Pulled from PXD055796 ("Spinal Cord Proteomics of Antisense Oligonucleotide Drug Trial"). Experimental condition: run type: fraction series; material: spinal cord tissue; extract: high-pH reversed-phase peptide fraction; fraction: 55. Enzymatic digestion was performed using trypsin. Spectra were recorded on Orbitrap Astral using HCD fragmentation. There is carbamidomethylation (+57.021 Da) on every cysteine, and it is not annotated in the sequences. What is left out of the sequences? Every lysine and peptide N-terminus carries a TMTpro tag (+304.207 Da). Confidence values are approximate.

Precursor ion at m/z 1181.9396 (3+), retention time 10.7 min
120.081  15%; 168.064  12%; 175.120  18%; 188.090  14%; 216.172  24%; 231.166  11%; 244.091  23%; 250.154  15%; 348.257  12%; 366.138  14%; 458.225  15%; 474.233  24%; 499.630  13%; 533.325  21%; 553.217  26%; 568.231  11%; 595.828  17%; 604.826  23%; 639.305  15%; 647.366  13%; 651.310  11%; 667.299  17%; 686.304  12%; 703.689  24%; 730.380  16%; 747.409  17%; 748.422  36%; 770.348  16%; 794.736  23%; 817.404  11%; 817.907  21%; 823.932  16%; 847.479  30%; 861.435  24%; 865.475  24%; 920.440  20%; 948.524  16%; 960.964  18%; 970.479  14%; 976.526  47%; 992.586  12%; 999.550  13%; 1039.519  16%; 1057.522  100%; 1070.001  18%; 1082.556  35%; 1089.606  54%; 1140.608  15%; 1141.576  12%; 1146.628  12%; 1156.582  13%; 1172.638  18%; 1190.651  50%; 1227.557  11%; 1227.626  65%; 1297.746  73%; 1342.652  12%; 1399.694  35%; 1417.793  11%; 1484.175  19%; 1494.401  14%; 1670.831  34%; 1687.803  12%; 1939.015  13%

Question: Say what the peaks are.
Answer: 175.12 y1, 244.09 int GDA, 533.33 b2, 647.37 b3, 730.38 y6, 847.48 b5, 948.52 a6, 976.53 b6, 1039.52 y9-H2O, 1057.52 y9, 1089.61 b7, 1156.58 y10, 1172.64 b8-H2O, 1190.65 b8, 1227.63 y11, 1342.65 y12, 1670.83 y16

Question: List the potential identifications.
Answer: IDNTVEITPTSNGQVGTLGDAVPTEQLQGER - 99%

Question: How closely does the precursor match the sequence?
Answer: Error in ppm: -1.6 (calculated m/z 1181.9414).